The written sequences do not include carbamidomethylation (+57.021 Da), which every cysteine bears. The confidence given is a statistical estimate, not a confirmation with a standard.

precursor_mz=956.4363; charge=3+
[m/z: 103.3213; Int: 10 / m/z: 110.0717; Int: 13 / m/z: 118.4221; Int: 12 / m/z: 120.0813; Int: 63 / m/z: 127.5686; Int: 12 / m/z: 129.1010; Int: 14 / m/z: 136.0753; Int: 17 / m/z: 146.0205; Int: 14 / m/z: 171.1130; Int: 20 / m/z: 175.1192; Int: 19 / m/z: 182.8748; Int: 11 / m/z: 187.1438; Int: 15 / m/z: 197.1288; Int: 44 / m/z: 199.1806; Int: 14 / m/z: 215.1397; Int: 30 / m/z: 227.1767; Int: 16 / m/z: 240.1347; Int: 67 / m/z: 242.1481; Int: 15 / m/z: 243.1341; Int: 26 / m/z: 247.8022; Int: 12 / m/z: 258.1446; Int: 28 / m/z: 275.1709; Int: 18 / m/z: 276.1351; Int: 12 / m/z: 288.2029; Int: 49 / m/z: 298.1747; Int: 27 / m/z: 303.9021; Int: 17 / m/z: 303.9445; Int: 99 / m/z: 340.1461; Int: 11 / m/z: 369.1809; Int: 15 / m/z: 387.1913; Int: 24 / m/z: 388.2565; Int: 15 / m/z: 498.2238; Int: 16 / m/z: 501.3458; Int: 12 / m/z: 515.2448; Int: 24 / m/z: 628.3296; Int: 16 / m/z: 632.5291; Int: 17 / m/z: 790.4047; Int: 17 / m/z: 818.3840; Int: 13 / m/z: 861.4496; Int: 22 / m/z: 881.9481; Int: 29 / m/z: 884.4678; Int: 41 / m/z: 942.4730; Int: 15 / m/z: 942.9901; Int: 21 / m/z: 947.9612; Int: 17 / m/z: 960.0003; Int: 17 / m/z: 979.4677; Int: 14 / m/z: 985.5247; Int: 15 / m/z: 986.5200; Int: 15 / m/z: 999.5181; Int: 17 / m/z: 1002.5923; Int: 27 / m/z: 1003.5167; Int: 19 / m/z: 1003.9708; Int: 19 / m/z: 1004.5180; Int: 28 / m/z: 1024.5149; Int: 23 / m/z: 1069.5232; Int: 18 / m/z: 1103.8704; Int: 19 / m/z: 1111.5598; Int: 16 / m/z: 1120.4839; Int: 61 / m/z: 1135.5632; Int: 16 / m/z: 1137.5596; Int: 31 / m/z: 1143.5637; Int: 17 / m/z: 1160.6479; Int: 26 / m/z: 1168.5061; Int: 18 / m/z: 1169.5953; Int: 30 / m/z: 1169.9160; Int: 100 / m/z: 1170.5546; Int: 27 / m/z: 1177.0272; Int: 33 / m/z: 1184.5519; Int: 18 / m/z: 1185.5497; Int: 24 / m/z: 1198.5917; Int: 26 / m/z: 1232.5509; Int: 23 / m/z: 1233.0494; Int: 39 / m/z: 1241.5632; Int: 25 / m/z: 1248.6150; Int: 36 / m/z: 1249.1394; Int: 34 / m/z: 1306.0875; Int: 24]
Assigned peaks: 275.1709: y2+ | 388.2565: y3+ | 501.3458: y4+ | 790.4047: y6+ | 861.4496: y7+ | 1024.5149: y8+ | 1184.5519: y9+ | 1120.4839: y18++ | 1177.0272: y19++ | 258.1446: b3+ | 387.1913: b4+ | 515.2448: b5+ | 628.3296: b6+ | 129.1010: y1-H2O+ | 1168.5061: y19-NH3++ | 1232.5509: y20-NH3++ | 240.1347: b3-H2O+ | 369.1809: b4-H2O+ | 498.2238: b5-NH3+ | 340.1461: internal-MHA | 110.0717: imm(H) | 136.0753: imm(Y) | 1185.5497: y9+ 13C | 1233.0494: y20-NH3++ 13C
Best candidate: GSLEQLSEEEMHAEICYAECLLQK (strong, 90%)
PTMs: only the fixed ones
Monoisotopic mass: 2866.2823 Da
Error: +1.7 ppm
Share of listed intensity explained: 30%
Bonds covered: 11 of 23
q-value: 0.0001
Precursor neutral mass: 2866.287 Da

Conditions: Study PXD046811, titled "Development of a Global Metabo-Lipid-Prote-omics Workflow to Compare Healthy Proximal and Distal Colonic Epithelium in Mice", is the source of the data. Sampled organism(s): Mus musculus. Peptides were produced with trypsin as the protease. Instrument: Q Exactive HF-X (fragmentation by HCD).